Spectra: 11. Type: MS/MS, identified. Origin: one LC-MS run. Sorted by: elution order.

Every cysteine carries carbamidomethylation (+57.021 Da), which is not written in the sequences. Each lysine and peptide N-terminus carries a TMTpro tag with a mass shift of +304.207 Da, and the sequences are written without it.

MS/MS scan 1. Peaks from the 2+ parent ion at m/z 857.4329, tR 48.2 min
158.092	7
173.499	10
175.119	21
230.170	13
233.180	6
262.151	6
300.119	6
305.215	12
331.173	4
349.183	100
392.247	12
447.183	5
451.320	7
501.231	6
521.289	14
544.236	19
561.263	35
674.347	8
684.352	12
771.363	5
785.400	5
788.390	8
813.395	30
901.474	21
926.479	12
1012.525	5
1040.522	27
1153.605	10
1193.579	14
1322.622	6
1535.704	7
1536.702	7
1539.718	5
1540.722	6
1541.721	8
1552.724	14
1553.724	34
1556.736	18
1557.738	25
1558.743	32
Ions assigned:
| m/z | ion |
|---|---|
| 349.183 | y3 |
| 561.263 | y5 |
| 813.395 | b4 |
| 1040.522 | b6 |
| 175.119 | y1 |
| 901.474 | y8 |
| 544.236 | y5-NH3 |
| 521.289 | b2 |
| 1193.579 | y10 |
| 305.215 | cleaved tag |
| 926.479 | b5 |
| 392.247 | b1 |
| 684.352 | b3 |
| 1153.605 | b7 |
| 788.390 | y7 |
| 674.347 | y6 |
| 158.092 | y1-NH3 |
| 1322.622 | y11 |
| 300.119 | PDS internal |
| 262.151 | y2 |
| 447.183 | y4-NH3 |
| 771.363 | y7-NH3 |
| 1012.525 | a6 |
| 785.400 | a4 |
| 331.173 | y3-H2O |
Top candidate: SEYELNIPDSSR
P(correct): 0.99
Bonds covered: 10 of 11; Protein: Serine/threonine-protein kinase N2 (Pkn2, O08874); Protein's organism: Rattus norvegicus

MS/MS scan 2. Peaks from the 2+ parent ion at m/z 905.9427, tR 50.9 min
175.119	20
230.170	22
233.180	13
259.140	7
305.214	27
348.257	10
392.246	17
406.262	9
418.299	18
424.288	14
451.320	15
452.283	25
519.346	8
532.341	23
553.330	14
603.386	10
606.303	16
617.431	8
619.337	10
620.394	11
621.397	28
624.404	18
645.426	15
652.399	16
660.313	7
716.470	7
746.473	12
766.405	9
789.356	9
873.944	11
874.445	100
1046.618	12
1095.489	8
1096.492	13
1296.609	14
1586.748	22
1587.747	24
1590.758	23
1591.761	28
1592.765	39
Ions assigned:
| m/z | ion |
|---|---|
| 305.214 | cleaved tag |
| 452.283 | b1 |
| 175.119 | y1 |
| 624.404 | a3 |
| 606.303 | y5 |
| 652.399 | b3 |
| 553.330 | b2 |
| 424.288 | a1 |
| 873.944 | precursor-CH4SO^2 |
| 1095.489 | y9-CH4SO |
| 259.140 | y2-NH3 |
Top candidate: FTVM[Oxidation]YNEQMATR
P(correct): 0.85
Also possible: anything else (0.15)
Bonds covered: 5 of 11

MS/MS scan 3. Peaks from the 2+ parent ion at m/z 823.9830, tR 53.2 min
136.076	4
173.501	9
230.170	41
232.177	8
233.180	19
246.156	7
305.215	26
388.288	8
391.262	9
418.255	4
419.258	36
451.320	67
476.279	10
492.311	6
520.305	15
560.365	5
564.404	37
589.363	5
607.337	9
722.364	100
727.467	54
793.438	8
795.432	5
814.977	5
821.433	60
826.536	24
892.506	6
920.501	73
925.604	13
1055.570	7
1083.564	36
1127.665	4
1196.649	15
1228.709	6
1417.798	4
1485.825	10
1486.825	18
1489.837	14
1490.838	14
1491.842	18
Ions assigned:
| m/z | ion |
|---|---|
| 722.364 | b4 |
| 920.501 | b6 |
| 451.320 | y1 |
| 821.433 | b5 |
| 727.467 | y3 |
| 564.404 | y2 |
| 1083.564 | b7 |
| 419.258 | b1 |
| 305.215 | cleaved tag |
| 826.536 | y4 |
| 520.305 | b2 |
| 1196.649 | b8 |
| 925.604 | y5 |
| 607.337 | b3 |
| 391.262 | a1 |
| 793.438 | a5 |
| 1055.570 | a7 |
| 892.506 | a6 |
| 1228.709 | y8 |
| 492.311 | a2 |
| 814.977 | precursor-H2O^2 |
| 1127.665 | y7 |
| 136.076 | imm Y |
Top candidate: NTSDVVYLK
P(correct): 0.99
Bonds covered: 8 of 8; Protein: Disks large homolog 2 (Dlg2, Q63622); Protein's organism: Rattus norvegicus

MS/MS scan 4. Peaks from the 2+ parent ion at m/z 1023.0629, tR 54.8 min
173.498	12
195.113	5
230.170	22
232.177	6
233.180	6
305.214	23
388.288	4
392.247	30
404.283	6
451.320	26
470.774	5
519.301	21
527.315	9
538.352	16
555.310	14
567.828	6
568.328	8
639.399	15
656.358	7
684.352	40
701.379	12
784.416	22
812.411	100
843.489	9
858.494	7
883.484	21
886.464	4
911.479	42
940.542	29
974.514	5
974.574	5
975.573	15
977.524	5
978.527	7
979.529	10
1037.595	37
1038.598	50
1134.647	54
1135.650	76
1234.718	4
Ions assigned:
| m/z | ion |
|---|---|
| 812.411 | b4 |
| 1135.650 | y8 M+1 |
| 1134.647 | y8 |
| 911.479 | b5 |
| 684.352 | b3 |
| 1037.595 | y7 |
| 392.247 | b1 |
| 940.542 | y6 |
| 451.320 | y1 |
| 305.214 | cleaved tag |
| 784.416 | a4 |
| 519.301 | y7^2 |
| 883.484 | a5 |
| 538.352 | y2 |
| 639.399 | y3 |
| 555.310 | b2 |
| 527.315 | a2 |
| 843.489 | y5 |
| 568.328 | y8^2 M+1 |
| 656.358 | a3 |
| 567.828 | y8^2 |
| 195.113 | PP internal |
| 470.774 | y6^2 |
Top candidate: SYEQVPPPGFTSK
P(correct): 0.99
Bonds covered: 11 of 12; Protein: Tight junction protein ZO-1 (Tjp1, A0A0G2K2P5); Protein's organism: Rattus norvegicus

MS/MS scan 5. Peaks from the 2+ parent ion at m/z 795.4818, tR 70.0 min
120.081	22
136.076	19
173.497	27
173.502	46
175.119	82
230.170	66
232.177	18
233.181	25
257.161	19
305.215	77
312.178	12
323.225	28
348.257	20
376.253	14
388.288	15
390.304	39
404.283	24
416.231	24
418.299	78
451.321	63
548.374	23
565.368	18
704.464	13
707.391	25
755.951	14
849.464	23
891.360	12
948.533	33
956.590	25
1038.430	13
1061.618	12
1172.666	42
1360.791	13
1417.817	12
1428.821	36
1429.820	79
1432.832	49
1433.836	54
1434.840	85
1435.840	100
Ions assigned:
| m/z | ion |
|---|---|
| 175.119 | y1 |
| 418.299 | b1 |
| 305.215 | cleaved tag |
| 1172.666 | y11 |
| 390.304 | a1 |
| 948.533 | b6 |
| 956.590 | y9 |
| 849.464 | b5 |
| 257.161 | y2-NH3 |
| 1061.618 | b7 |
Top candidate: LSENTVIVGVVR
P(correct): 0.99
Bonds covered: 6 of 11; Protein: Phosphodiesterase (Pde8a, Q76KC6); Protein's organism: Rattus norvegicus

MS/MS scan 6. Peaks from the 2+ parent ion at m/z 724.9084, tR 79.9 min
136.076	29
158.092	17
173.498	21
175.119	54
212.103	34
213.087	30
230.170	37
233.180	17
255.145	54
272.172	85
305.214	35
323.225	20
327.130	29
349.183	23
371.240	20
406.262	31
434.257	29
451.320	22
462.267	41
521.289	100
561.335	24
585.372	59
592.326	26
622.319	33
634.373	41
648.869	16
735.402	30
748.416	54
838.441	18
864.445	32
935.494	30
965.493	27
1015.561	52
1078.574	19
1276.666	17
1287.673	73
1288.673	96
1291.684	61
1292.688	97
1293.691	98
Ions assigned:
| m/z | ion |
|---|---|
| 272.172 | y2 |
| 585.372 | y5 |
| 175.119 | y1 |
| 255.145 | y2-NH3 |
| 1015.561 | y9 |
| 305.214 | cleaved tag |
| 622.319 | b3 |
| 864.445 | b5 |
| 406.262 | a1 |
| 735.402 | b4 |
| 434.257 | b1 |
| 965.493 | b6 |
| 371.240 | y3 |
| 1078.574 | b7 |
| 158.092 | y1-NH3 |
Top candidate: EGMLETLVPR
P(correct): 0.99
Bonds covered: 8 of 9

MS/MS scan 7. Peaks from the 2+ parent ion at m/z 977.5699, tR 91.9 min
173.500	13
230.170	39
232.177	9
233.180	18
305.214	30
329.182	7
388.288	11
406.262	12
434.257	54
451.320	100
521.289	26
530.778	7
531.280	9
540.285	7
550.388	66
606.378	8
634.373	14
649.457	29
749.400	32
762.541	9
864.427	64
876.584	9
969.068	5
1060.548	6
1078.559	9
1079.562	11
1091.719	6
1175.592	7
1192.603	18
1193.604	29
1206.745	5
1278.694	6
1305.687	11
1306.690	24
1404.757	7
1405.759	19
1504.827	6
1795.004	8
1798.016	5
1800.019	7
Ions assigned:
| m/z | ion |
|---|---|
| 451.320 | y1 |
| 550.388 | y2 |
| 864.427 | b5 |
| 434.257 | b1 |
| 749.400 | b4 |
| 305.214 | cleaved tag |
| 649.457 | y3 |
| 521.289 | b2 |
| 1192.603 | b8 |
| 634.373 | b3 |
| 406.262 | a1 |
| 1305.687 | b9 |
| 1079.562 | b7 M+1 |
| 762.541 | y4 |
| 876.584 | y5 |
| 1078.559 | b7 |
| 606.378 | a3 |
| 329.182 | LTN internal |
| 1404.757 | b10 |
| 1060.548 | b7-H2O |
Top candidate: ESLDDLTNLVVK
P(correct): 0.99
Bonds covered: 10 of 11; Protein: Insulin-degrading enzyme (Ide, P35559); Protein's organism: Rattus norvegicus

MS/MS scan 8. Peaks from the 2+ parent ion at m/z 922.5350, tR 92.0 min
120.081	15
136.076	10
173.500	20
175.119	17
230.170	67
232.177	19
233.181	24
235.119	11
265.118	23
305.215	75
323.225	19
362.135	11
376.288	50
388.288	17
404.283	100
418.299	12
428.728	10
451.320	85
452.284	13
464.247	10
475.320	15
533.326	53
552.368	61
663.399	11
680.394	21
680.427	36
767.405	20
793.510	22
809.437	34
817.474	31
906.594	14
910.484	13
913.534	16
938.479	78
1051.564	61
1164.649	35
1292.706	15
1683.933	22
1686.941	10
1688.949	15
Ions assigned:
| m/z | ion |
|---|---|
| 404.283 | b1 |
| 451.320 | y1 |
| 938.479 | b5 |
| 305.215 | cleaved tag |
| 552.368 | y2 |
| 1051.564 | b6 |
| 533.326 | b2 |
| 376.288 | a1 |
| 680.427 | y3 |
| 1164.649 | b7 |
| 809.437 | b4 |
| 793.510 | y4 |
| 680.394 | b3 |
| 913.534 | precursor-H2O^2 |
| 1292.706 | b8 |
| 120.081 | imm F |
| 906.594 | y5 |
| 910.484 | a5 |
| 663.399 | y3-NH3 |
Top candidate: VEFEELLQTK
P(correct): 0.99
Bonds covered: 9 of 9; Protein: PDZ domain-containing protein 8 (Pdzd8, D3ZXY2); Protein's organism: Rattus norvegicus

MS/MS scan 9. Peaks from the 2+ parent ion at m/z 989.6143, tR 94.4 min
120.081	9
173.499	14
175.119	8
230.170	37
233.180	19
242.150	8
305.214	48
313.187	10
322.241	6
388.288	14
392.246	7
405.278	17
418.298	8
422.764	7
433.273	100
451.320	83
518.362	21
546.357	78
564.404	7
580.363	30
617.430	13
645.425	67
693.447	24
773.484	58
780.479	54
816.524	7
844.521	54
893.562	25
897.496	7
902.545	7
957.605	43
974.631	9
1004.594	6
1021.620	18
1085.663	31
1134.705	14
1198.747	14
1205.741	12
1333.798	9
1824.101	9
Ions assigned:
| m/z | ion |
|---|---|
| 433.273 | b1 |
| 451.320 | y1 |
| 546.357 | b2 |
| 645.425 | b3 |
| 773.484 | b4 |
| 780.479 | y4 |
| 844.521 | b5 |
| 305.214 | cleaved tag |
| 957.605 | b6 |
| 1085.663 | b7 |
| 580.363 | y2 |
| 893.562 | y5 |
| 693.447 | y3 |
| 518.362 | a2 |
| 1021.620 | y6 |
| 405.278 | a1 |
| 1198.747 | b8 |
| 1134.705 | y7 |
| 617.430 | a3 |
| 1205.741 | y8 |
| 313.187 | QAL internal |
| 1333.798 | y9 |
| 242.150 | LQ internal |
| 816.524 | a5 |
| 1004.594 | y6-NH3 |
Top candidate: QLVQALQISLEK
P(correct): 0.99
Bonds covered: 11 of 11; Protein: Golgin A3 (Golga3, D3ZLD5); Protein's organism: Rattus norvegicus

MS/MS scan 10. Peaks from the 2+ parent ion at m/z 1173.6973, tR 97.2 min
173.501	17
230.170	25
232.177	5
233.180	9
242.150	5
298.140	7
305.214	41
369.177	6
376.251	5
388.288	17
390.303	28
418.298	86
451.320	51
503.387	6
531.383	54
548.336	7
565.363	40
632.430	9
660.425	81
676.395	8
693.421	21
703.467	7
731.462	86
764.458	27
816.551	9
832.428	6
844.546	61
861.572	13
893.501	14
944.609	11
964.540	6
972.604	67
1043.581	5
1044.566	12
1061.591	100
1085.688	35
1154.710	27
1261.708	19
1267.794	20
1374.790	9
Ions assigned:
| m/z | ion |
|---|---|
| 1061.591 | y7 |
| 731.462 | b4 |
| 418.298 | b1 |
| 660.425 | b3 |
| 972.604 | b6 |
| 844.546 | b5 |
| 531.383 | b2 |
| 451.320 | y1 |
| 305.214 | cleaved tag |
| 565.363 | y2 |
| 1085.688 | b7 |
| 390.303 | a1 |
| 764.458 | y4 |
| 1154.710 | b8-H2O |
| 693.421 | y3 |
| 1267.794 | b9-H2O |
| 1261.708 | y9 |
| 893.501 | y5 |
| 1044.566 | y7-NH3 |
| 944.609 | a6 |
| 816.551 | a5 |
| 1374.790 | y10 |
| 632.430 | a3 |
| 676.395 | y3-NH3 |
| 548.336 | y2-NH3 |
| 703.467 | a4 |
| 298.140 | PAE internal |
| 369.177 | PAEA internal |
| 964.540 | y6 |
| 503.387 | a2 |
| 242.150 | LQ internal |
| 1043.581 | y7-H2O |
Top candidate: LLEALQLSLPAEAQNK
P(correct): 0.99
Bonds covered: 14 of 15

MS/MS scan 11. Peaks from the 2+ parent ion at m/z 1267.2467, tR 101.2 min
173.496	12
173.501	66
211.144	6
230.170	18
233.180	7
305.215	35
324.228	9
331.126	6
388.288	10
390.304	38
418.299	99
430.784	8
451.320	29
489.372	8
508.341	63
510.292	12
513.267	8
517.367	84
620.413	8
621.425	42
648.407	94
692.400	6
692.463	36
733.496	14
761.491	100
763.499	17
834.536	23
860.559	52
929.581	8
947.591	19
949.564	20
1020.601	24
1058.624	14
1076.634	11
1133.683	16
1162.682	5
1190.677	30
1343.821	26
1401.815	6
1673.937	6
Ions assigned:
| m/z | ion |
|---|---|
| 761.491 | b4 |
| 418.299 | b1 |
| 648.407 | b3 |
| 517.367 | b2 |
| 508.341 | y2 |
| 860.559 | b5 |
| 621.425 | y3 |
| 390.304 | a1 |
| 692.463 | y4 |
| 305.215 | cleaved tag |
| 1190.677 | b8 |
| 451.320 | y1 |
| 1343.821 | y11 |
| 1020.601 | y8 |
| 834.536 | y6 |
| 949.564 | y7 |
| 947.591 | b6 |
| 763.499 | y5 |
| 1133.683 | y9 |
| 733.496 | a4 |
| 510.292 | PLLAD internal |
| 1076.634 | b7 |
| 324.228 | PLL internal |
| 489.372 | a2 |
| 929.581 | b6-H2O |
| 620.413 | a3 |
| 331.126 | SEN internal |
| 211.144 | PL internal |
| 1673.937 | y14 |
| 1162.682 | a8 |
Top candidate: IVMLVSENPLLADAAALGK
P(correct): 0.99
Bonds covered: 17 of 18; Protein: Ankyrin repeat and MYND domain containing 2 (Ankmy2, A0ABK0LW01); Protein's organism: Rattus norvegicus

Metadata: Sample from Rattus norvegicus. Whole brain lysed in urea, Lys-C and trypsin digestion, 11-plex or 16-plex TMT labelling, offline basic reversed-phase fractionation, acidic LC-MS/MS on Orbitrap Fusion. The sample: material: whole brain. The proteins had been digested by trypsin. Precursors were fragmented using HCD; instrument: Orbitrap Fusion.